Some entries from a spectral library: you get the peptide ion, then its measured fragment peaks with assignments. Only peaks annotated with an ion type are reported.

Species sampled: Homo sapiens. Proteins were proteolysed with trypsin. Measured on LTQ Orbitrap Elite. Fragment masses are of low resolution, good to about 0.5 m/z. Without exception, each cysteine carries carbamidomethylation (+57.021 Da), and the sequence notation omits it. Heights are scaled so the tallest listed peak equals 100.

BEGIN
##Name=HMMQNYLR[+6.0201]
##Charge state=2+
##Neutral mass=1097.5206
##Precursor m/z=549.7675
# m/z;intensità;assegnazione
181.03;6;y(1)
241.06;4;a(2)
269.04;32;b(2)
294.30;4;y(2)
382.11;11;b(3)-H2O
383.03;3;b(3)-H2O M+1
400.13;5;b(3)
457.20;9;y(3)
528.12;9;b(4)
540.73;100;precursor-H2O++
699.42;24;y(5)
700.44;7;y(5) M+1
830.42;80;y(6)
831.39;27;y(6) M+1
918.47;5;b(7)
919.46;3;b(7) M+1
961.44;31;y(7)
962.52;13;y(7) M+1
END
Posterior probability: 99%